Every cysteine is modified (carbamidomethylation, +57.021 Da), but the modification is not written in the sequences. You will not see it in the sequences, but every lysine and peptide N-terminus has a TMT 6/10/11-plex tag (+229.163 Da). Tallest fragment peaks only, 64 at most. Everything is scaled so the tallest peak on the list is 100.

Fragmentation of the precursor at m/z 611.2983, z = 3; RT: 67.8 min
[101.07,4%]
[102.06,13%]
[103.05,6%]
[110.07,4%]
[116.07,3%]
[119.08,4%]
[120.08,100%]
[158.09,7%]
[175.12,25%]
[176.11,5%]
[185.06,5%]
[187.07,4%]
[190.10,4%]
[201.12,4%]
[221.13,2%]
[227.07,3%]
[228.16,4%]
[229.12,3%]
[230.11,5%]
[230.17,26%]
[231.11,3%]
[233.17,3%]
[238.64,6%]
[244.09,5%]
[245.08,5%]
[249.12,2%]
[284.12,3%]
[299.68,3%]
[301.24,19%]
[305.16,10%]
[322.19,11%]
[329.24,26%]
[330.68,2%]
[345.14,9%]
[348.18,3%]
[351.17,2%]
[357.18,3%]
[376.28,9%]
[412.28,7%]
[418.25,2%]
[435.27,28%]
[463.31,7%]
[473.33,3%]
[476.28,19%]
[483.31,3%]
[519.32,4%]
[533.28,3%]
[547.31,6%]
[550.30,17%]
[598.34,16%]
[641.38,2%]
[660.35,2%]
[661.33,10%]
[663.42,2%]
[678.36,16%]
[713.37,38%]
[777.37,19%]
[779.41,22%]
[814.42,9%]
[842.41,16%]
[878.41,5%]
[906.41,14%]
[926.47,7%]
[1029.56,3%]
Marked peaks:
mz,ion
175.12,y1
322.19,y2
435.27,y3
550.30,y4
678.36,y5
779.41,y6
926.47,y7
329.24,b1
476.28,b2
547.31,b3
777.37,b5
906.41,b6
158.09,y1-NH3
305.16,y2-NH3
418.25,y3-NH3
533.28,y4-NH3
660.35,y5-H2O
661.33,y5-NH3
330.68,y5-H2O 2+
412.28,b2-CH4SO
483.31,b3-CH4SO
598.34,b4-CH4SO
713.37,b5-CH4SO
842.41,b6-CH4SO
301.24,a1
519.32,a3
878.41,a6
187.07,int. AD
201.12,int. DL-CO
221.13,int. FT-CO
227.07,int. DE-H2O
229.12,int. DL
230.11,int. TQ
231.11,int. FT-H2O
244.09,int. QD
245.08,int. DE
249.12,int. FT
345.14,int. TQD
357.18,int. QDL
101.07,imm. Q
102.06,imm. E
120.08,imm. F
230.17,intact tag
Peptide call: VM(+15.99)ADDEFTQDLFR (firm)
Matched intensity: 86%; Precursor neutral mass: 1830.873 Da; Order not fixed by the main ion series: none

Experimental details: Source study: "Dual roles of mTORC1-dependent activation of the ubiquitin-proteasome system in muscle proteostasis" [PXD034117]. The sample comes from Mus musculus. For digestion, trypsin was used. The experiment used Q Exactive HF as its mass spectrometer.